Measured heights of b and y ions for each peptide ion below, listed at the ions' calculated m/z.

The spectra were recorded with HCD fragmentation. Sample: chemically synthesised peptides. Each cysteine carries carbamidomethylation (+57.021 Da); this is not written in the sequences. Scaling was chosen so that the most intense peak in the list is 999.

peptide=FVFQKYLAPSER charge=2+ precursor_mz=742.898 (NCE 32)
175.119	124	y1
247.144	447	b2
304.162	10	y2
391.194	20	y3
394.213	106	b3
482.267	96	y8^2
488.246	391	y4
522.271	57	b4
546.296	30	y9^2
559.283	393	y5
619.830	172	y10^2
650.366	25	b5
669.364	52	y11^2
672.367	525	y6
813.429	93	b6
835.431	999	y7
926.513	37	b7
963.526	591	y8
997.551	27	b8
1091.584	218	y9
1238.653	245	y10

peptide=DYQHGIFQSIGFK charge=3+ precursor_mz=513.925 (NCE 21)
147.113	166	y1
340.192	141	y6^2
351.203	352	y3
357.664	250	b6^2
413.727	528	y7^2
431.198	173	b7^2
464.287	214	y4
495.227	380	b8^2
551.319	999	y5
631.338	448	y11^2
679.377	477	y6
712.870	167	y12^2
714.321	796	b6
826.446	400	y7
861.389	299	b7

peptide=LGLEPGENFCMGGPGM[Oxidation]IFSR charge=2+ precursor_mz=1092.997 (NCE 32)
171.113	354	b2
175.119	290	y1
262.151	241	y2
284.197	312	b3
409.219	289	y3
413.239	163	b4
522.303	280	y4
823.413	317	y7
880.435	260	y8
886.881	999	y16^2
937.456	657	y9
1068.496	290	y10
1228.527	394	y11
1375.596	164	y12
1489.638	137	y13
1772.755	420	y16

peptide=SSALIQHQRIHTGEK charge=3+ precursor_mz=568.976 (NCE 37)
147.113	999	y1
175.071	419	b2
246.108	361	b3
333.177	225	y3
359.193	260	b4
434.225	275	y4
553.297	306	y9^2
617.326	449	y10^2
673.868	373	y11^2
730.410	614	y12^2
765.929	408	y13^2

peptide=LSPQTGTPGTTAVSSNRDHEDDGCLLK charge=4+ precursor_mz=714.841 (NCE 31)
147.113	112	y1
201.123	173	b2
260.197	27	y2
527.282	19	b5
543.748	49	y9^2
549.246	54	y14^3
582.269	113	y15^3
590.333	188	y5
605.948	109	y16^3
639.630	154	y17^3
673.313	64	y18^3
679.312	22	y11^2
692.320	17	y19^3
705.360	83	y6
724.671	627	y20^3
736.333	58	y12^2
758.354	84	y21^3
777.361	63	y22^3
779.849	194	y13^2
811.043	86	y23^3
820.387	90	y7
823.365	999	y14^2
872.900	723	y15^2
886.080	193	y25^3
908.418	403	y16^2
949.430	66	y8
958.942	222	y17^2
1009.466	74	y18^2
1037.977	90	y19^2
1086.488	365	y9
1086.503	365	y20^2
1165.537	46	y22^2
1216.061	62	y23^2

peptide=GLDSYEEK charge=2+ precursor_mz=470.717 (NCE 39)
147.113	605	y1
171.113	944	b2
276.155	999	y2
286.140	132	b3
328.150	19	y5^2
373.172	8	b4
405.198	421	y3
568.261	380	y4
655.293	498	y5
665.278	19	b6
770.320	802	y6